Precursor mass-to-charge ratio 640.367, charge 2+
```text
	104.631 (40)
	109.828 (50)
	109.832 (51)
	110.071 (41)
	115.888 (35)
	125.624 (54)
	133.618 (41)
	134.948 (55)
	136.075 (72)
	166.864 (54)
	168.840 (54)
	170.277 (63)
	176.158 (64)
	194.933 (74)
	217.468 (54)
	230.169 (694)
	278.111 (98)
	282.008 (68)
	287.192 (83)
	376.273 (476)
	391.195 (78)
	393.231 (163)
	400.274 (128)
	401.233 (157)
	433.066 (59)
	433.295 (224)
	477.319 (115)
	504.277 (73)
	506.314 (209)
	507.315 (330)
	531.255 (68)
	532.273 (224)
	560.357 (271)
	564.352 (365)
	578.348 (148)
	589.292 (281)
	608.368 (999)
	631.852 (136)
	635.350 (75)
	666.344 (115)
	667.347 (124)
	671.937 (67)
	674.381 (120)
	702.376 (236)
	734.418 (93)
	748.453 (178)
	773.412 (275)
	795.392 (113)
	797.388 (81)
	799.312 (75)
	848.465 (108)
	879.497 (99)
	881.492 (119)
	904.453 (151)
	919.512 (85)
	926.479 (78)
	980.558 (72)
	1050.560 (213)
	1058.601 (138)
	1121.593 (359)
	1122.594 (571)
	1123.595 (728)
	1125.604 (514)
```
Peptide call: [TMT6plex]-GNMGLAMK[TMT6plex] [0.99]
Modified residues: a TMT 6/10/11-plex tag on the N-terminus and a TMT 6/10/11-plex tag on K8
Molecular formula: C49[13C]8H100N12[15N]2O14S2
Explained intensity: 33%
Cleavages seen: 7 of 7
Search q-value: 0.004
Protein's organism: Felis catus
Cleavage: one end was not made by the enzyme
Residues whose order the peaks leave open: none
Fragment ions:
230.169 → tag ion
287.192 → b1+
376.273 → y1+
401.233 → b2+
504.277 → a3+
507.315 → y2+
532.273 → b3+
578.348 → y3+
589.292 → b4+
631.852 → parent-NH3++
674.381 → a5+
702.376 → b5+
748.453 → y5+
773.412 → b6+
879.497 → y6+
904.453 → b7+

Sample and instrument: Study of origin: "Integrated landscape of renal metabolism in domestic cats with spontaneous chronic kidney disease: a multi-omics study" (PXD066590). Source species: Felis catus. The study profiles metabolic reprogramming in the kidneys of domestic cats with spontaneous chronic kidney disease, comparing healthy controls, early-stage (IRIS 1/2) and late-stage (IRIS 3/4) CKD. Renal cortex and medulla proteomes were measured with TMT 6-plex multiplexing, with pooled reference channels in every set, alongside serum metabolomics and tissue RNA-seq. Sample details: material: kidney cortex. The proteins were cleaved with trypsin. Recorded on Orbitrap Fusion Lumos.